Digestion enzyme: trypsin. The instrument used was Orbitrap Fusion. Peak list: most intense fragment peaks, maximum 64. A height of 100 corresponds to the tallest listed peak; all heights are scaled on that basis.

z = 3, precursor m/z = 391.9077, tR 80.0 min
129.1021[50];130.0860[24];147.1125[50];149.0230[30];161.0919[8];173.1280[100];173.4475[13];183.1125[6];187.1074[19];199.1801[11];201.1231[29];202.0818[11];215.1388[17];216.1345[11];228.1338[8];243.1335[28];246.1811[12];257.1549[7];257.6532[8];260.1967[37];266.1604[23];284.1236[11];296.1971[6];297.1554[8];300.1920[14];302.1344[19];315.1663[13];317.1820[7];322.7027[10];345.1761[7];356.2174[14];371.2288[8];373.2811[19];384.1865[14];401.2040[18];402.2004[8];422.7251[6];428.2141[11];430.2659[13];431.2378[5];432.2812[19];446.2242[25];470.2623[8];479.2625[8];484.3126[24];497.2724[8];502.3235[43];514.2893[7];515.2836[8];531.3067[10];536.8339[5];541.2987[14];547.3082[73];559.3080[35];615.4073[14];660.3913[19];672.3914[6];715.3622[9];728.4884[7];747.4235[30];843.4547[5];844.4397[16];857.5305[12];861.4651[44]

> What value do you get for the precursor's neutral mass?
Subtract 1.00728 from the m/z and multiply the result by 3: 1172.701 Da.

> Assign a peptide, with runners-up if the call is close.
#1 TSKEILEIIK [99%]

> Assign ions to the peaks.
mz,ion
129.1021,y(1)-H2O
130.0860,y(1)-NH3
147.1125,y(1)
161.0919,a(2)
260.1967,y(2)
317.1820,b(3)
345.1761,internal SKE
356.2174,internal EIL
371.2288,internal KEI
373.2811,y(3)
428.2141,b(4)-H2O
446.2242,b(4)
484.3126,y(4)-H2O
502.3235,y(4)
536.8339,y(9)++
541.2987,b(5)-H2O
559.3080,b(5)
615.4073,y(5)
672.3914,b(6)
728.4884,y(6)
857.5305,y(7)

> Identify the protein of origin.
Translation initiation factor IF-2 (infB, A0ABV2G4P3, Enterocloster citroniae), residues 13 to 22; it is shared, with other genes numbering 1.

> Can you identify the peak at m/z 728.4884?
The peak at m/z 728.4884 comes from y(6), that is, the last 6 residues (ILEIIK), charge 1+.

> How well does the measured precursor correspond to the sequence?
By calculation the m/z is 391.9078, which means an error of -0.3 ppm.